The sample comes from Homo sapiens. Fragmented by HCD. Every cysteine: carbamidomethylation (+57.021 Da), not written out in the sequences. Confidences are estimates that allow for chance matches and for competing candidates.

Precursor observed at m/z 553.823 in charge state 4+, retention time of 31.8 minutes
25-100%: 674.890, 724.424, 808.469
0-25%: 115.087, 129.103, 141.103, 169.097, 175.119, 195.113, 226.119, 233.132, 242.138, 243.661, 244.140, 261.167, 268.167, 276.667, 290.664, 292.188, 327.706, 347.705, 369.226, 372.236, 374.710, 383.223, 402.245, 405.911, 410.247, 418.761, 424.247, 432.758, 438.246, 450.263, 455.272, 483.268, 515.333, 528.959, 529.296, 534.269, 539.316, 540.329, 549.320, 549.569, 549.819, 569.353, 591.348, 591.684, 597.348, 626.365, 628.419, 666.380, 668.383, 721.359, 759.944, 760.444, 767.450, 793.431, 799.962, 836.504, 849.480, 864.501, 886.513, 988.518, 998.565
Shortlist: {"RSKPQPAVPPRPSADLILNR": 0.99}
PTMs: none
Monoisotopic mass: 2211.2600 Da
Backbone bonds with an ion: 12 of 19
Peak identities:
y1 175.12
y3 402.25
y4 515.33
y5 628.42
y9 998.57
y11++ 626.37
y12++ 674.89
y12+++ 450.26
y13++ 724.42
y14++ 759.94
y15++ 808.47
y15+++ 539.32
b2 244.14
b3 372.24
b5 597.35
b6++ 347.71
b7++ 383.22
b8 864.50
b8++ 432.76
b15+++ 528.96
b16++ 849.48
y12-NH3++ 666.38
y15-NH3++ 799.96
b5-NH3++ 290.66
b7-NH3++ 374.71
b8-NH3++ 424.25
a5 569.35
precursor-H2O++++ 549.32
precursor-NH3++++ 549.57
internal PA-CO 141.10
internal PA 169.10
internal PP 195.11
internal PQ 226.12
internal PAV 268.17
internal PRPS 438.25
b15+++ isotope 529.30
precursor-NH3++++ isotope 549.82
y14++ isotope 760.44